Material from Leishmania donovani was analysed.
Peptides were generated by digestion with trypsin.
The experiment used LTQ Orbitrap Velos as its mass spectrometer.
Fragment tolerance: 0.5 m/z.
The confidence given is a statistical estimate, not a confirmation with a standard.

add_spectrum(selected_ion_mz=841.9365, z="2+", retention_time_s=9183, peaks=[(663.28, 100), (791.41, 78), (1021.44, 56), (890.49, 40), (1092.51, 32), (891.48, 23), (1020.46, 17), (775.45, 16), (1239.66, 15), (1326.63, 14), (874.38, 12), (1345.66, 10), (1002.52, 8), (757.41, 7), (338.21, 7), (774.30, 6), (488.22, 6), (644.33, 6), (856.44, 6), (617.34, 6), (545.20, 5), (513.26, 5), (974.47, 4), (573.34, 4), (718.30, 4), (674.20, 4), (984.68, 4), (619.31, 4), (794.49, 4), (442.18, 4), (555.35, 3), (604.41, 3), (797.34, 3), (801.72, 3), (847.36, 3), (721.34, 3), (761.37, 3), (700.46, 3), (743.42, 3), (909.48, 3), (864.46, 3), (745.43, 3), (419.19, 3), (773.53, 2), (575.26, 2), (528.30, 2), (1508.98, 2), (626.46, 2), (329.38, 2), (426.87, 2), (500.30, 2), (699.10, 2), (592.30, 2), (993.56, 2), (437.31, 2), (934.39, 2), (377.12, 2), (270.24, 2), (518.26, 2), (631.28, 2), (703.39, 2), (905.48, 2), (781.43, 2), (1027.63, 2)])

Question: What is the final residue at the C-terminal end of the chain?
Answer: It is arginine (R).

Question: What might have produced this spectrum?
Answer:
- VGSLSFAMVQPEVYR (near certain)

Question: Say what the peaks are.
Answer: 338.21 -> y2 | 419.19 -> y3-H2O | 437.31 -> y3 | 573.34 -> b6-H2O | 644.33 -> b7-H2O | 663.28 -> y5 | 774.30 -> y6-NH3 | 775.45 -> b8-H2O | 791.41 -> y6 | 864.46 -> a9 | 874.38 -> b9-H2O | 890.49 -> y7 | 891.48 -> y7 M+1 | 1002.52 -> b10-H2O | 1020.46 -> b10 | 1021.44 -> y8 | 1092.51 -> y9 | 1239.66 -> y10 | 1326.63 -> y11 | 1345.66 -> b13